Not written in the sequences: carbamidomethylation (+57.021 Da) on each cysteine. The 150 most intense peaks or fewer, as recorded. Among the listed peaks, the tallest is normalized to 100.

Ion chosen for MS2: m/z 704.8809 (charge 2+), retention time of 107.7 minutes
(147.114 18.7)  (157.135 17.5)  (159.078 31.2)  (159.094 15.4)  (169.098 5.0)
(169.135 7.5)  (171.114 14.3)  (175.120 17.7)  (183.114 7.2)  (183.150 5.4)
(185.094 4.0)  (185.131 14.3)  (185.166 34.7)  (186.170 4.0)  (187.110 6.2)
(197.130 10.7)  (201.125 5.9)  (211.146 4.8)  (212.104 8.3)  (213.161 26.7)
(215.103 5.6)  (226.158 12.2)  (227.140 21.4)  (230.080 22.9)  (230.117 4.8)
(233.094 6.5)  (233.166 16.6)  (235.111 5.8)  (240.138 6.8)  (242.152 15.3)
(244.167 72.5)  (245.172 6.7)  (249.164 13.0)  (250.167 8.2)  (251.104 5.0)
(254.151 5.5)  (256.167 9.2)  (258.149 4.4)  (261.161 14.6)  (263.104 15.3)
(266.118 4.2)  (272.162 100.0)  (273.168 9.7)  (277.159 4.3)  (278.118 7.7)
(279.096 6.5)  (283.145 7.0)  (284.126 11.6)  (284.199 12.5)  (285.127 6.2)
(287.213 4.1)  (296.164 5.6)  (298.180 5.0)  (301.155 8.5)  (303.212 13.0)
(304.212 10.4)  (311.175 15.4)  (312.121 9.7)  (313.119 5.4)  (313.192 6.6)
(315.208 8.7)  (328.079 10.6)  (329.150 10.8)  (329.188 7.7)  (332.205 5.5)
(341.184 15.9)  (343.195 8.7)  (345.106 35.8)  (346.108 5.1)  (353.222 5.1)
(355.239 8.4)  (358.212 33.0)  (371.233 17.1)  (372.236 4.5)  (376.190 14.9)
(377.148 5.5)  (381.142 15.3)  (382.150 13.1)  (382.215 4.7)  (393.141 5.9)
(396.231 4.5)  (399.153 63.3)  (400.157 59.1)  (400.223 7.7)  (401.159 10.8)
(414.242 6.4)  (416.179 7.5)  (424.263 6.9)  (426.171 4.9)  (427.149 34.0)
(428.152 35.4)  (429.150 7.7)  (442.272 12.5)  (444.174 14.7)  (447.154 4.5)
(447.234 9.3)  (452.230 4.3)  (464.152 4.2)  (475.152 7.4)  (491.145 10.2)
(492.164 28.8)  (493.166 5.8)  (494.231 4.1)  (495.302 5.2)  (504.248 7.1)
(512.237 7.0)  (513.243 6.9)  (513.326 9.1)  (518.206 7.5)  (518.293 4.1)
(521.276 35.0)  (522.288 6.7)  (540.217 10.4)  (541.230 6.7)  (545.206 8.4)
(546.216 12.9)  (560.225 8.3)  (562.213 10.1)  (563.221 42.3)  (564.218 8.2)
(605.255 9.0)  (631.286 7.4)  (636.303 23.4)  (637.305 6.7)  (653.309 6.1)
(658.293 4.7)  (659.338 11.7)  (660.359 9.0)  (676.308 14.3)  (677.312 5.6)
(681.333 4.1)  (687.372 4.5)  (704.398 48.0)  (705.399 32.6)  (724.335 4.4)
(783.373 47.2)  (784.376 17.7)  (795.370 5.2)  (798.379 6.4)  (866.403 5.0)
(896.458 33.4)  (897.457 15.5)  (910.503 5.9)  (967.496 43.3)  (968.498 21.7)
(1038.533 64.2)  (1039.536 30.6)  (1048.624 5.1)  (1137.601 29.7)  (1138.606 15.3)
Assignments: 147.11 y1 +K, 244.17 y2 +P, 358.21 y3 +N, 521.28 y4 +Y, 636.30 y5 +D, 783.37 y6 +F, 896.46 y7 +L, 967.50 y8 +A, 1038.53 y9 +A, 1137.60 y10 +V, 159.08 b2 +SA, 272.16 b3 +I, 371.23 b4 +V, 442.27 b5 +A, 226.16 y2-H2O, 227.14 y2-NH3, 341.18 y3-NH3, 504.25 y4-NH3, 254.15 b3-H2O, 353.22 b4-H2O, 424.26 b5-H2O, 242.15 int. VAA, 256.17 int. AAL, 284.20 int. AIV, 355.24 int. AIVA, 376.19 int. LFD, 393.14 int. DYN, 426.17 int. FDY, 540.22 int. FDYN, 245.17 y2+i, 273.17 b3+i, 372.24 b4+i, 637.31 y5+i, 784.38 y6+i, 897.46 y7+i, 968.50 y8+i, 1039.54 y9+i, 1138.61 y10+i
Top hit: SAIVAALFDYNPK
Confidence: 0.99
Mods: none; Formula: C66H101N15O19; Monoisotopic mass: 1407.7398 Da; Explained intensity: 40%; Cleavages seen: 11 of 12; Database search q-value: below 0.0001; Observed mass: 1407.747 Da

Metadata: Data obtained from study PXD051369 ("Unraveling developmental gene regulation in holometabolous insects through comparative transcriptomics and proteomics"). This one is from Bombyx mori. The proteins had been digested by trypsin. Spectra were recorded on Orbitrap Exploris 480 using HCD fragmentation.